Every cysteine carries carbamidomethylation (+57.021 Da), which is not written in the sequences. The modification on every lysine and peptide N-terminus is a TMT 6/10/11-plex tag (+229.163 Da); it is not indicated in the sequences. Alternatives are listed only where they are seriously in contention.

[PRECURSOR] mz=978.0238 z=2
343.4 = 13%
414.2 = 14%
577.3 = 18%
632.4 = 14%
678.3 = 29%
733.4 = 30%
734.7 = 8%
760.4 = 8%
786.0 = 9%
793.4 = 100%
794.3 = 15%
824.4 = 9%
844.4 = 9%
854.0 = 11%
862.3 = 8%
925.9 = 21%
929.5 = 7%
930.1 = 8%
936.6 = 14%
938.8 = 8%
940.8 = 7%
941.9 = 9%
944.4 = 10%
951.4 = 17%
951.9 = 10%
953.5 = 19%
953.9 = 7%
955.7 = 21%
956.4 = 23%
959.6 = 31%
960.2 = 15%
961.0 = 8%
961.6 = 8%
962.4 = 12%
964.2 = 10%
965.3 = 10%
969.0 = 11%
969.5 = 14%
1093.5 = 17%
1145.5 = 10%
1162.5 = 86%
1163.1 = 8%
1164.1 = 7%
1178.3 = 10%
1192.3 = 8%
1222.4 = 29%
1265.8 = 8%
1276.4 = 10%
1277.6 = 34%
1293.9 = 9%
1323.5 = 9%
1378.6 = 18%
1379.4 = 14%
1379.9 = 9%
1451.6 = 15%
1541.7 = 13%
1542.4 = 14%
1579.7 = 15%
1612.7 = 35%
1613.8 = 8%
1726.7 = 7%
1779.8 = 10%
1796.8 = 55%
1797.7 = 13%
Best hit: IAYTDWNETQQK
Posterior probability: 99%
Modified residues: only the fixed ones | Calculated mass: 1954.0202 Da | Share of listed intensity explained: 51% | Backbone bonds with an ion: 10 of 11 | Source protein: Glycerophosphodiester phosphodiesterase, periplasmic (glpQ, P09394) | Organism: Escherichia coli | Termini: one end was not made by the enzyme | Order not shown by the fragments: W6-N7
Fragment assignments:
414.2 → b2
577.3 → b3
632.4 → y3
678.3 → b4
733.4 → y4
793.4 → b5
794.3 → b5 isotope
844.4 → y5-H2O
862.3 → y5
961.6 → b6-H2O
969.0 → precursor-H2O^2+
1093.5 → b7
1145.5 → y7-NH3
1162.5 → y7
1222.4 → b8
1277.6 → y8
1323.5 → b9
1378.6 → y9
1451.6 → b10
1541.7 → y10
1579.7 → b11
1612.7 → y11
1613.8 → y11 isotope

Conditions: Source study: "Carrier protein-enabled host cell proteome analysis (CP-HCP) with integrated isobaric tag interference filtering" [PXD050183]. This sample is of Escherichia coli origin. Experimental condition: strain: DH5-alpha; material: cell lysate digest; medium: LB broth. Proteolysis was carried out with trypsin. Note that the data were acquired on Orbitrap Fusion with CID fragmentation. The fragment scans are low resolution (about ±0.5 m/z).